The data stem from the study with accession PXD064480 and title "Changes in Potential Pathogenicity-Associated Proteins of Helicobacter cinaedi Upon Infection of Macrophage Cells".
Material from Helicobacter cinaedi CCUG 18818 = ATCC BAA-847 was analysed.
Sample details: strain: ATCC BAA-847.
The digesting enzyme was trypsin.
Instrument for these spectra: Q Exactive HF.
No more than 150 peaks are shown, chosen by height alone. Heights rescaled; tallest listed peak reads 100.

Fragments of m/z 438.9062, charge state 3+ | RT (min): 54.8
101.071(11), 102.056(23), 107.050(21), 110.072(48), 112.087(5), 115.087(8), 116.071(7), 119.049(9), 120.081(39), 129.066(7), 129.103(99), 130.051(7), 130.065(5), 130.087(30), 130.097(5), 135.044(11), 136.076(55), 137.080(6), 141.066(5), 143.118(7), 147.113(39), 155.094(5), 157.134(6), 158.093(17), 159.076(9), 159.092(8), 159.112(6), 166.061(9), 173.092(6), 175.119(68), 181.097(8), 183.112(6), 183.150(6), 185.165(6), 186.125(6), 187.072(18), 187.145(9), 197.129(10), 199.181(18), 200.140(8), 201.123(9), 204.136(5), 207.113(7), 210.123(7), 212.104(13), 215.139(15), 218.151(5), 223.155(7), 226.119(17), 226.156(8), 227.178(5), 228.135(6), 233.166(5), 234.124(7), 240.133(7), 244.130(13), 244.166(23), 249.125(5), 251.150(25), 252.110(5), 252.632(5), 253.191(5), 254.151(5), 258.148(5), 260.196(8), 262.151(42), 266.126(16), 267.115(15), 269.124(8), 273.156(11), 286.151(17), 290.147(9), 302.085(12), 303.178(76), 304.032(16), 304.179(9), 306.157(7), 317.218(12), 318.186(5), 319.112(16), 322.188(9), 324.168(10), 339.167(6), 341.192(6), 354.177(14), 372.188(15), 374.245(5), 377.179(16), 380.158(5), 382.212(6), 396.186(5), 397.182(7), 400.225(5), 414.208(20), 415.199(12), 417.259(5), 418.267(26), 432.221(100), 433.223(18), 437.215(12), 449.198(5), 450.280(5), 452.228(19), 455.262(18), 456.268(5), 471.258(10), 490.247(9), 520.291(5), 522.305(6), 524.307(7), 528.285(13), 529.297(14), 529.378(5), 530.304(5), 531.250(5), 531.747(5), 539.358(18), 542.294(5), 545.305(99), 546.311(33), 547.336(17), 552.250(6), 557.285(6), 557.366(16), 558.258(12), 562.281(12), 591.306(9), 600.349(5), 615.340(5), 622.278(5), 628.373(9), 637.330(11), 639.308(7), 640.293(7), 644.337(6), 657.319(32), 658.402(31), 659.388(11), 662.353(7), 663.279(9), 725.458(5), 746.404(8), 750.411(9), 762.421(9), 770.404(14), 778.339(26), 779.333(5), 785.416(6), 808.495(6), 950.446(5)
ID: DKQVGELLEQR
Conf.: secure
Lower-ranked matches: -
Modifications: none | Chemical formula: C55H95N17O20 | Calculated monoisotopic mass: 1313.6939 Da | Cleavages seen: 8 of 10 | Precursor neutral mass: 1313.697 Da
Fragment ions:
| m/z | ion |
|---|---|
| 432.22 | y3 |
| 545.31 | y4 |
| 303.18 | y2 |
| 175.12 | y1 |
| 546.31 | y4 M+1 |
| 657.32 | b6 |
| 102.06 | imm E |
| 414.21 | y3-H2O |
| 433.22 | y3 M+1 |
| 226.12 | b2-H2O |
| 158.09 | y1-NH3 |
| 286.15 | y2-NH3 |
| 372.19 | b3 |
| 770.40 | b7 |
| 354.18 | b3-H2O |
| 244.13 | b2 |
| 562.28 | b10-NH3^2 |
| 415.20 | y3-NH3 |
| 101.07 | imm Q |
| 273.16 | y4^2 |
| 471.26 | b4 |
| 304.18 | y2 M+1 |
| 640.29 | b6-NH3 |
| 639.31 | b6-H2O |
| 112.09 | imm R-NH3 |